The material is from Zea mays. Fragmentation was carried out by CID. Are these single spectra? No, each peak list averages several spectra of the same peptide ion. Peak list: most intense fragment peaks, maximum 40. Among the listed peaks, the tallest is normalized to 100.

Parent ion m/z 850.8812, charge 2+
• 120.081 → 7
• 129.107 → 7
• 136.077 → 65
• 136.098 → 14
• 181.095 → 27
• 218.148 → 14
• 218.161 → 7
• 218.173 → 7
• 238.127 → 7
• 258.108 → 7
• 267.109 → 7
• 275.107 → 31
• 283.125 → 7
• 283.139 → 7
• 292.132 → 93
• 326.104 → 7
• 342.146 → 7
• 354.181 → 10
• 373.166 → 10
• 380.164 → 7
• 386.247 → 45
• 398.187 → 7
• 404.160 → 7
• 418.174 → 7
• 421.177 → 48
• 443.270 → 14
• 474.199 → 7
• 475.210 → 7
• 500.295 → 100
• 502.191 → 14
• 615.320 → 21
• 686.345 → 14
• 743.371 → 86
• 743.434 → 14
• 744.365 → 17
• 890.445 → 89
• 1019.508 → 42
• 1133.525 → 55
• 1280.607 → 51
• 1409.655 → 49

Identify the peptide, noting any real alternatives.
YQEFNEFGADGGPAAK
P(correct): 99%
Competing matches: none

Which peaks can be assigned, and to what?
y2 at 218.148 | y4 at 386.247 | y5 at 443.270 | y6 at 500.295 | y7 at 615.320 | y8 at 686.345 | y9 at 743.371 | y10 at 890.445 | y11 at 1019.508 | y12 at 1133.525 | y13 at 1280.607 | y14 at 1409.655 | b2 at 292.132 | b3 at 421.177 | b2-NH3 at 275.107 | b3-NH3 at 404.160 | internal-QE at 258.108 | internal-GGPA at 283.139 | imm(F) at 120.081 | imm(Y) at 136.077 | y9 13C at 744.365

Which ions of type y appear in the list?
y2, y4, y5, y6, y7, y8, y9, y10, y11, y12, y13 and y14.